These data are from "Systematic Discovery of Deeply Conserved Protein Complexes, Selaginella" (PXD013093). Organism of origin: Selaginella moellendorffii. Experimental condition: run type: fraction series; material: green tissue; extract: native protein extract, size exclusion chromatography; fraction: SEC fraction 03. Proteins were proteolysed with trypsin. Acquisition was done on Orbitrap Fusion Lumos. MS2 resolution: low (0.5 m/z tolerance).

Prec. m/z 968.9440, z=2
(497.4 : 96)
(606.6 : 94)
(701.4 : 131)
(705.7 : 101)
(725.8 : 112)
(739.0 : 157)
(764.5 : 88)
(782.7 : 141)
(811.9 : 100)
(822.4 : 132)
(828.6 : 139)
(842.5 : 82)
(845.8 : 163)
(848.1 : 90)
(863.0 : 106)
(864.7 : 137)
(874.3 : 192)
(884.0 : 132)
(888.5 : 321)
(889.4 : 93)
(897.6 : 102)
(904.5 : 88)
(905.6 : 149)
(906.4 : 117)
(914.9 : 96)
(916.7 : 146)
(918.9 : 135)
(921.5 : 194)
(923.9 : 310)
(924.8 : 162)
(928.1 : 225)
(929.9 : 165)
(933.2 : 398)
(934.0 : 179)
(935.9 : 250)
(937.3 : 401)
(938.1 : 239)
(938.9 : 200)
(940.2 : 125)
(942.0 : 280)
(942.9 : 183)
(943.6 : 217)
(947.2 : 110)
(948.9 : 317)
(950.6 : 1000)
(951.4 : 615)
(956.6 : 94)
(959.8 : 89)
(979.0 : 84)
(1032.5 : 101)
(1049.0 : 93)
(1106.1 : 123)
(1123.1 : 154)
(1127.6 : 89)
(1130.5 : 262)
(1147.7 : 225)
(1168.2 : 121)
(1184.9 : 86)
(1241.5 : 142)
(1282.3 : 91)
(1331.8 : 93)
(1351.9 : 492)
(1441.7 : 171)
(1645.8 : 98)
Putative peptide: EDEIVGM[+15.9949]GNDGVVDGSSIK - high, 90%
Modifications: oxidation on M7 | Molecular formula: C78H129N21O34S | Theoretical neutral mass: 1935.8732 Da | Bond coverage: 3 of 18 | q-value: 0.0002 | Neutral mass: 1935.873 Da
Peak annotations: 1147.7 [y12], 1351.9 [y14], 904.5 [y18^2], 959.8 [p-H2O^2]